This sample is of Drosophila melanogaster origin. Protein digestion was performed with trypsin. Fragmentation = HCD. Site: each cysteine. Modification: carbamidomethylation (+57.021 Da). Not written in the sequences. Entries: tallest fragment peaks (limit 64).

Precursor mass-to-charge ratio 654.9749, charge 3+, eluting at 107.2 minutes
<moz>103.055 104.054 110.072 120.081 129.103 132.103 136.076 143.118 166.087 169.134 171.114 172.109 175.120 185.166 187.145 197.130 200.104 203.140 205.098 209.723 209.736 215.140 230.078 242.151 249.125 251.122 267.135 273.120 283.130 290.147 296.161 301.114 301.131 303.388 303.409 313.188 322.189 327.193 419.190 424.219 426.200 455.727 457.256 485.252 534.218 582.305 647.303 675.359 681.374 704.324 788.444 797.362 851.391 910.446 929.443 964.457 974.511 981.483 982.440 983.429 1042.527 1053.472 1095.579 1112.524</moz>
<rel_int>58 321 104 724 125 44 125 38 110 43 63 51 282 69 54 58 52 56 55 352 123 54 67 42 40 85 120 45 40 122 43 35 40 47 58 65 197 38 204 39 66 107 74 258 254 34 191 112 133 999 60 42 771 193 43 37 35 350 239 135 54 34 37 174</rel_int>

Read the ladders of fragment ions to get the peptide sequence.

Precursor m/z 654.9749 at 3+ works out to 1961.903 Da neutral mass.

Stepping through the y ions from the C-terminus, beginning from water plus a proton (19.018):
y1 175.120: +156.102 = R
y2 290.147: +115.027 = D
y3 419.190: +129.043 = E
y4 534.218: +115.028 = D
y5 647.303: +113.085 = L/I
y6 704.324: +57.021 = G
y7 851.391: +147.067 = F
y8 982.440: +131.049 = M
y9 1053.472: +71.032 = A
From: last y ion; to: whole peptide (MH+); difference: 909.44 = a gap, not read here

We read the b series from the N-terminus, starting from a proton (1.007):
b(n) 322.189: +321.182 = a gap, not read here
b(n) 485.252: +163.063 = Y
b(n) 582.305: +97.053 = P
b(n) 681.374: +99.069 = V
b(n) 910.446: +229.072 = a gap that could be D + N
b(n) 981.483: +71.037 = A
b(n) 1112.524: +131.041 = M

Reading, N- to C-terminus: [gap 321.182]YPV[gap 229.072]AMFGLDEDR (unresolved stretches are given as masses). I and L are not distinguished.

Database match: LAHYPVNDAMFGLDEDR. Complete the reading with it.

LAH accounts for the 321.182 gap (calc. 321.180).
ND accounts for the 229.072 gap (calc. 229.070).
Whole peptide: calculated 1961.894 Da, measured 1961.903.

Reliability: confident
What each peak is: M immonium 104.054, H immonium 110.072, F immonium 120.081, Y immonium 136.076, internal GL-CO 143.118, internal PV-CO 169.134, internal GL 171.114, y1 175.120, internal PV 197.130, internal FG 205.098, internal ND 230.078, y2-NH3 273.120, y2 290.147, internal NDA 301.114, internal HY 301.131, b3 322.189, y3 419.190, y7++ 426.200, b8++ 455.727, a4 457.256, b4 485.252, y4 534.218, b5 582.305, y5 647.303, b6 681.374, y6 704.324, y7 851.391, b8 910.446, b9-NH3 964.457, b9 981.483, y8 982.440, y9 1053.472, b10 1112.524